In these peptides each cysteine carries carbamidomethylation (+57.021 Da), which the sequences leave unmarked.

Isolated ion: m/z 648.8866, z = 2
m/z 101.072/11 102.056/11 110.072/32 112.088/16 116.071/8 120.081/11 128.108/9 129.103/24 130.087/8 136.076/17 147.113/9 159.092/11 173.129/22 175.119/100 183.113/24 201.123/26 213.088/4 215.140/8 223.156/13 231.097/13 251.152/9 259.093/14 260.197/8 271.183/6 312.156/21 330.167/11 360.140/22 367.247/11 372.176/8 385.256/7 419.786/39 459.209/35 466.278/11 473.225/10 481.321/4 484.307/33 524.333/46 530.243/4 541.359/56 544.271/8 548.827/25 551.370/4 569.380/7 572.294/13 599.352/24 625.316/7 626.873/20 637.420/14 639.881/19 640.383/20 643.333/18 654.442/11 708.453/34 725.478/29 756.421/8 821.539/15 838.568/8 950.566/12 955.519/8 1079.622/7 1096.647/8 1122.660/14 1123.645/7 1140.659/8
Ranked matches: {"VTEEIAIPLRR": "99%"}
Modified residues: none | Formula: C57H101N17O17 | Error: +1.9 ppm | Intensity explained: 74% | Species: Homo sapiens | Measured neutral mass: 1295.759 Da
Assigned peaks:
m/z 101.072/11 [?] 102.056/11 [imm E] 110.072/32 [?] 112.088/16 [imm R-NH3] 116.071/8 [?] 120.081/11 [?] 128.108/9 [?] 129.103/24 [?] 130.087/8 [?] 136.076/17 [?] 147.113/9 [?] 159.092/11 [?] 173.129/22 [a2+] 175.119/100 [y1+] 183.113/24 [b2-H2O+] 201.123/26 [b2+] 213.088/4 [internal TE-H2O] 215.140/8 [?] 223.156/13 [?] 231.097/13 [internal TE] 251.152/9 [?] 259.093/14 [internal EE] 260.197/8 [?] 271.183/6 [?] 312.156/21 [b3-H2O+] 330.167/11 [b3+] 360.140/22 [internal TEE] 367.247/11 [internal PLR] 372.176/8 [internal EEI] 385.256/7 [?] 419.786/39 [y7++] 459.209/35 [b4+] 466.278/11 [?] 473.225/10 [internal TEEI] 481.321/4 [?] 484.307/33 [y8++] 524.333/46 [y4-NH3+] 530.243/4 [?] 541.359/56 [y4+] 544.271/8 [?] 548.827/25 [y9++] 551.370/4 [?] 569.380/7 [?] 572.294/13 [b5+] 599.352/24 [y10++] 625.316/7 [b6-H2O+] 626.873/20 [?] 637.420/14 [y5-NH3+] 639.881/19 [precursor-H2O++] 640.383/20 [precursor-NH3++] 643.333/18 [b6+] 654.442/11 [y5+] 708.453/34 [y6-NH3+] 725.478/29 [y6+] 756.421/8 [b7+] 821.539/15 [y7-NH3+] 838.568/8 [y7+] 950.566/12 [?] 955.519/8 [?] 1079.622/7 [y9-NH3+] 1096.647/8 [y9+] 1122.660/14 [b10+] 1123.645/7 [?] 1140.659/8 [?]

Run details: The sample derives from Homo sapiens. Sample conditions: treatment: SP1 motif DNA; method: label-free; digestion: trypsin and LysC. Proteins were cut into peptides with trypsin. Fragmentation used: HCD.